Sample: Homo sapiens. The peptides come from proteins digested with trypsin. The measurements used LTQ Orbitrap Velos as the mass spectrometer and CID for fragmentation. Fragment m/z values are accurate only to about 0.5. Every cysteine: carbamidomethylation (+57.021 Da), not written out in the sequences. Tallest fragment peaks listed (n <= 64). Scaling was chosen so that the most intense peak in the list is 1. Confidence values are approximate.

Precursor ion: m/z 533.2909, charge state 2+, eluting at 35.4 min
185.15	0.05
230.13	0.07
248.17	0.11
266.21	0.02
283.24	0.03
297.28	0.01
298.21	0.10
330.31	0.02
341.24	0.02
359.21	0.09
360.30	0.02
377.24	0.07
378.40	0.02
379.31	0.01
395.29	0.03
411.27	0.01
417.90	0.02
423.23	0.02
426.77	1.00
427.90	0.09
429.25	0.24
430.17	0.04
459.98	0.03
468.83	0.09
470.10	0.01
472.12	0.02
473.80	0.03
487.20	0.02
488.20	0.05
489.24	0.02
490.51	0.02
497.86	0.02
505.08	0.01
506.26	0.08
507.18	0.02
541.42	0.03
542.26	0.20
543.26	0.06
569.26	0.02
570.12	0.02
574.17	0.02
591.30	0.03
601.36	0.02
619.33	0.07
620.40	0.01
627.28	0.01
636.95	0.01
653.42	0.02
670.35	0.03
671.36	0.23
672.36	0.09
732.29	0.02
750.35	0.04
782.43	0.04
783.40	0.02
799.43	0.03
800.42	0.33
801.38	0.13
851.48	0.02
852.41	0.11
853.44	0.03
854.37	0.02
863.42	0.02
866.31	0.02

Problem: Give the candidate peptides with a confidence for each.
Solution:
* EK(+8.01)EELMLR(+10.01) (99%)

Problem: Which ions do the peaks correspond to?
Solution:
ion	m/z
y1	185.15
y2	298.21
y3	429.25
y4	542.26
y5	671.36
y6	800.42
y7++	468.83
b3	395.29
y5-H2O	653.42
y6-H2O	782.43
b2-H2O	248.17
b3-H2O	377.24
b4-H2O	506.26
b5-H2O	619.33
b6-H2O	750.35
b7-H2O	863.42
b3-H2O isotope	378.40
y3 isotope	430.17
y4 isotope	543.26
b5-H2O isotope	620.40
y5 isotope	672.36
y6 isotope	801.38

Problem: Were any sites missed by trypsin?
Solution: None.

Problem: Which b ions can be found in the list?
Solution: b3.

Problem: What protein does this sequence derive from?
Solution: Ezrin (EZR, P15311), residues 343 to 350.

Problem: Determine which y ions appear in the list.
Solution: y1, y2, y3, y4, y5, y6 and y7.